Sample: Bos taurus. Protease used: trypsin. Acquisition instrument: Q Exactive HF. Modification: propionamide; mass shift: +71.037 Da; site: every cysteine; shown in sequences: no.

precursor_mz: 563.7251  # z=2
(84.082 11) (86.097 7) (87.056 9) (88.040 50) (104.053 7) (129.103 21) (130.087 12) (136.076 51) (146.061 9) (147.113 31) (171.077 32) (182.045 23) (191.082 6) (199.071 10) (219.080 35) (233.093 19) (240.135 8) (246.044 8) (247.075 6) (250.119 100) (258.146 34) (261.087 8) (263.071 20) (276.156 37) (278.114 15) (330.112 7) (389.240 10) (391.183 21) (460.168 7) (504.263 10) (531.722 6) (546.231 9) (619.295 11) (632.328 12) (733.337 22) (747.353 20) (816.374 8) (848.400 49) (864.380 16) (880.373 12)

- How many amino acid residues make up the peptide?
  9 amino acid residues.

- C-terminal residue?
  K, that is, lysine.

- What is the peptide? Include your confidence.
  {"DM[Oxidation]MNDIDEK": 0.90, "DMM[Oxidation]NDIDEK": 0.10}

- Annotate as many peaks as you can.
  immonium K-NH3 = 84.082 | immonium L/I = 86.097 | immonium N = 87.056 | a1 = 88.040 | immonium M = 104.053 | y1-H2O = 129.103 | y1-NH3 = 130.087 | y1 = 147.113 | b2-CH4SO = 199.071 | y2-H2O = 258.146 | b2 = 263.071 | y2 = 276.156 | b3-CH4SO = 330.112 | y3 = 391.183 | y4 = 504.263 | prec-CH4SO++ = 531.722 | y5 = 619.295 | y6 = 733.337 | y7 = 864.380

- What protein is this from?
  Flavin-containing monooxygenase 3 (FMO3, Q8HYJ9), residues 404 to 412.

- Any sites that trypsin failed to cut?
  None present.

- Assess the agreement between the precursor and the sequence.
  The theoretical m/z is 563.7232, which gives an error of +3.4 ppm.